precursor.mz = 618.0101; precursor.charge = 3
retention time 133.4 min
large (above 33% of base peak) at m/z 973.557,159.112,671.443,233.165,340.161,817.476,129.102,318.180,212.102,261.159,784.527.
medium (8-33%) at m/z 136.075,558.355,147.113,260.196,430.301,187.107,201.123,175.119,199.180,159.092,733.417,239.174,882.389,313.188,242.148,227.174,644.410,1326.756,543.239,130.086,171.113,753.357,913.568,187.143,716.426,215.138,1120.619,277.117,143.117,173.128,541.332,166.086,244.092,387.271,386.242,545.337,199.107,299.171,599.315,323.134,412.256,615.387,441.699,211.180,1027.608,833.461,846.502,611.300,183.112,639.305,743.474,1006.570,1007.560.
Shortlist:
  SVPNQPTTNEILQAVLK - 0.99
Elemental formula: C81H138N22O27
Intensity explained: 41%
Bonds covered: 10 of 16
Protein's organism: Mus musculus
Neutral mass: 1851.008 Da
What each peak is:
147.11,y1 +K
260.20,y2 +L
430.30,y4 +AV
558.36,y5 +Q
671.44,y6 +L
784.53,y7 +I
913.57,y8 +E
1027.61,y9 +N
1326.76,y12 +PTT
833.46,y15^2 +PNQ
187.11,b2 +SV
129.10,y1-H2O
130.09,y1-NH3
541.33,y5-NH3
159.11,a2
299.17,int QAV
313.19,int LQA
340.16,int PNQ
412.26,int LQAV
543.24,int PTTNE
639.31,int PNQPTT

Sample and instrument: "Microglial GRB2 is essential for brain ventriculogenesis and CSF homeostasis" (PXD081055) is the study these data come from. This one is from Mus musculus. Sample details: material: whole brain; genotype: wild type (Grb2 fl/fl control). Enzymatic digestion was performed using trypsin. Which instrument and fragmentation? Q Exactive Plus and HCD.